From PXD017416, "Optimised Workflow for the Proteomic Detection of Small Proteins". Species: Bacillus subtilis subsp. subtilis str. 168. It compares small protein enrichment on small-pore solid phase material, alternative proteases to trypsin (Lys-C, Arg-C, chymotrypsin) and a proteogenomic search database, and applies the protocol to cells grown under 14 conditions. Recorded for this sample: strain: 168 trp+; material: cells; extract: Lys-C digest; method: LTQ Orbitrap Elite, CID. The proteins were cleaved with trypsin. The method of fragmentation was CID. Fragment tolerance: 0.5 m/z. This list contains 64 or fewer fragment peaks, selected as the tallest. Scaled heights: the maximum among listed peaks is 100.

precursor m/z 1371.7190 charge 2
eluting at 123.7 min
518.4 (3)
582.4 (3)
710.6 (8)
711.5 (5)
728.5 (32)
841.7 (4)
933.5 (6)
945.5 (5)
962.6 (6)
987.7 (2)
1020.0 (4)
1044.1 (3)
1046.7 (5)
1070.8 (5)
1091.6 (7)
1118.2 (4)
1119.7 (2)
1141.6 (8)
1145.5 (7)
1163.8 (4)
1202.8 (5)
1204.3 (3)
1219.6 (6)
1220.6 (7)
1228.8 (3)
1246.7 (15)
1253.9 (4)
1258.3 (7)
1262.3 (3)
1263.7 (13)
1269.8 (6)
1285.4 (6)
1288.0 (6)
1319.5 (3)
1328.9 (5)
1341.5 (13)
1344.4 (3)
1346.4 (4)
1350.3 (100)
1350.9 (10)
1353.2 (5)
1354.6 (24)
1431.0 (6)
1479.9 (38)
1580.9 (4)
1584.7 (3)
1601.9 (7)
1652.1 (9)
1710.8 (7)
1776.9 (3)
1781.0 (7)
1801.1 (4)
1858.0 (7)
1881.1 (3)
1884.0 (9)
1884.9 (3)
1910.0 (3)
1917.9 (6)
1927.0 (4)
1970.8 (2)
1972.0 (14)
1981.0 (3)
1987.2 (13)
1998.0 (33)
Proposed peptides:
1) (+43.01)-AINRMGFEEATPIQAQTIPLGLSNK [0.85]
Modifications: carbamylation on the N-terminus | Formula: C119H196N34O38S | Matched intensity: 43% | Backbone bonds with an ion: 11 of 24 | Protein match: DEAD-box ATP-dependent RNA helicase CshA (cshA, P96614) | Species: Bacillus subtilis | Stretches of unproven order: A1-I2, N3-F7, A10-T11, P12-I13, Q16-T17, P19-L20, G21-K25
What each peak is:
y5	518.4
y7	728.5
y8	841.7
y10	1070.8
y12	1269.8
y14	1479.9
y16	1652.1
y17	1781.0
y18	1910.0
y23^2+	1258.3
b8	962.6
b9	1091.6
b11	1263.7
b14	1601.9
y7-H2O	710.6
b8-NH3	945.5
b10-NH3	1145.5
b11-NH3	1246.7
b14-NH3	1584.7
b17-H2O	1884.0
b18-NH3	1998.0
a18	1987.2